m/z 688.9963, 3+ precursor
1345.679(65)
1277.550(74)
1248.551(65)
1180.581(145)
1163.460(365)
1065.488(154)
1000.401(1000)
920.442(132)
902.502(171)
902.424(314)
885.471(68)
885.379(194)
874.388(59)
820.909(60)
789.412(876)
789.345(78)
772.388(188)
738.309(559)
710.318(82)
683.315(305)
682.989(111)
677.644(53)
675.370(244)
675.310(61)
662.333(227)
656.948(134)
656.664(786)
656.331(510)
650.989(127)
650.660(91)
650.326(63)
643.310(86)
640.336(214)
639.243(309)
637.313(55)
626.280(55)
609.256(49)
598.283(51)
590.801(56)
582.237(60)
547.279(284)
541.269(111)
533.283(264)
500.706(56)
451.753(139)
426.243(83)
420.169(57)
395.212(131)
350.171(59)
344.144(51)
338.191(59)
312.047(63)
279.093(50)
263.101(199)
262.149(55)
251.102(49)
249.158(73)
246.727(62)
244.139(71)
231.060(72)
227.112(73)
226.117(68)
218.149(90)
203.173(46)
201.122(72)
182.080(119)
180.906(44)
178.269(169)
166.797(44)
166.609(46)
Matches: {"SRT[+79.9663]VDVFDYINKNNTAK": "low", "S[+79.9663]RTVDVFDYINKNNTAK": "very low"}
These differ only in where the modification sits.
Observed mass: 2063.967 Da
Ion assignments (top candidate):
mz,ion
201.122,y(2)-NH3
218.149,y(2)
227.112,b(2)-NH3
244.139,b(2)
251.102,internal-DY-CO
263.101,internal-FD
279.093,internal-DY
338.191,y(6)^2
395.212,y(7)^2
426.243,b(4)-H3PO4
451.753,y(8)^2
500.706,b(8)^2
533.283,y(9)^2
541.269,b(5)-H3PO4
547.279,y(5)
582.237,b(9)^2
590.801,y(10)^2
639.243,b(5)
640.336,b(6)-H3PO4
656.331,parent-H3PO4^3
656.664,parent-H3PO4^3 isotope
675.370,y(6)
682.989,parent-H2O^3
683.315,parent-NH3^3
710.318,a(6)
738.309,b(6)
772.388,y(7)-NH3
789.412,y(7)
820.909,y(14)^2
885.379,b(7)
885.471,y(8)-NH3
902.424,b(8)-H3PO4
902.502,y(8)
1000.401,b(8)
1065.488,b(9)-H3PO4
1163.460,b(9)
1180.581,y(10)

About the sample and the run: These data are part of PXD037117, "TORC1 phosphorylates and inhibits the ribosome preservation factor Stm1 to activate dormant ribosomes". The study covers Saccharomyces cerevisiae and Homo sapiens. Measurements were performed with Orbitrap Fusion Lumos as the instrument.